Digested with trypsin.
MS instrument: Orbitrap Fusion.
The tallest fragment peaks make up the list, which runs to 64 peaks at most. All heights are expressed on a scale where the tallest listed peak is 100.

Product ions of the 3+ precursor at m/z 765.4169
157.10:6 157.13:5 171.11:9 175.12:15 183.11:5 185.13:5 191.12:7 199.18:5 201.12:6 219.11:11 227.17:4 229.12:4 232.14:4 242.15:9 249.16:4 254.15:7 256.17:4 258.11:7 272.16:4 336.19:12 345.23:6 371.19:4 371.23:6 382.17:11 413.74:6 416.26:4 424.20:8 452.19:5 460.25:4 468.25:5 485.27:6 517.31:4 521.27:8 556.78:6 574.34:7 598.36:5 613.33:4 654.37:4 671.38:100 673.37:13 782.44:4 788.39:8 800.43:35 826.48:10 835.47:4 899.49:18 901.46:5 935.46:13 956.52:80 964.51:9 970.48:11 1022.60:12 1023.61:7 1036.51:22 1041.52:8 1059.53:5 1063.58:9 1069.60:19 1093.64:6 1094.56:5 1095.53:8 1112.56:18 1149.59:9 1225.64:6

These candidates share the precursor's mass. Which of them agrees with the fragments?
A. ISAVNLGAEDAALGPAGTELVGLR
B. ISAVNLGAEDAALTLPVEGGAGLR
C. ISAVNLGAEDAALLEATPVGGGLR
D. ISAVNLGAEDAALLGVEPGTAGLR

Answer: D
Tally of matched b and y ions: 12 for A, 13 for B, 13 for C and 20 for D.

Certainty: 99%
Fragment annotation: {"157.10": "internal GV", "157.13": "internal AL-CO", "171.11": "internal AV", "175.12": "y1", "183.11": "b2-H2O", "185.13": "internal AL", "199.18": "internal LL-CO", "201.12": "b2", "227.17": "internal LL", "229.12": "internal VE", "242.15": "internal LGA", "254.15": "b3-H2O", "256.17": "internal AAL", "258.11": "internal GAE", "272.16": "b3", "336.19": "y7++", "345.23": "y3", "371.23": "b4", "416.26": "y4", "468.25": "b5-NH3", "485.27": "b5", "517.31": "y5", "574.34": "y6", "598.36": "b6", "671.38": "y7", "800.43": "y8", "899.49": "y9", "956.52": "y10", "970.48": "b10", "1041.52": "b11", "1069.60": "y11", "1094.56": "b12-H2O", "1095.53": "b12-NH3", "1112.56": "b12", "1225.64": "b13"}